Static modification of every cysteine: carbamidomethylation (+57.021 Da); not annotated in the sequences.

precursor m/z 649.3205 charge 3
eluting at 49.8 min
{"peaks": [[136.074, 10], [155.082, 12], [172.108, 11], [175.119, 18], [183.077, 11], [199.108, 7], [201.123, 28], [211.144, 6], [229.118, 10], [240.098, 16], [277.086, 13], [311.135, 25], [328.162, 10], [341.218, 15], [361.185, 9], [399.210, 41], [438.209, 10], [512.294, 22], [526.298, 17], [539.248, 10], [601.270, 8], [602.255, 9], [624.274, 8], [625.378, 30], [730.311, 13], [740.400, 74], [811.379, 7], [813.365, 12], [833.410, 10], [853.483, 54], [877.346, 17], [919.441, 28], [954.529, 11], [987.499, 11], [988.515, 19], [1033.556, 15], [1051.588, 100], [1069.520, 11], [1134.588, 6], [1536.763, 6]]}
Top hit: QAQQYEM(ox)PTIDLLSHR (99%)
Mods: oxidation on M7
Elemental formula: C83H132N24O28S
Cleavages seen: 9 of 15
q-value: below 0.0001
Order taken from the database: Q1-Q3, Q4-M7, S14-H15
Fragment annotation: {"y9": 1051.588, "y6": 740.400, "y7": 853.483, "y3": 399.210, "y5": 625.378, "internal LS": 201.123, "b3-NH3": 311.135, "y4": 512.294, "y1": 175.119, "y9^2": 526.298, "b7-H2O": 877.346, "internal EM(ox)": 277.086, "b6-H2O": 730.311, "y8": 954.529, "a2": 172.108, "b2-NH3": 183.077, "b4-H2O": 438.209, "internal ID": 229.118, "b3": 328.162, "imm(Y)": 136.074, "b5-NH3": 602.255, "b5-H2O": 601.270, "internal PT": 199.108}

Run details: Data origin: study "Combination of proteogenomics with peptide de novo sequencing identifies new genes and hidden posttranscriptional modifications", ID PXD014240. Source species: Sordaria macrospora. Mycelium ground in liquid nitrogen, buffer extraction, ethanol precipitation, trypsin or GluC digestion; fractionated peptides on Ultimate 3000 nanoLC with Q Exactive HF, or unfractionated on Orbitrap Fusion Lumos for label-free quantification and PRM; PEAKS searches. Conditions of this sample: strain: R19027 (wild type); genotype: wild type; genome: PRJNA391581; material: mycelium; time: 7 days; medium: BMM liquid medium; method: trypsin digestion, pH 8. The protease used was trypsin.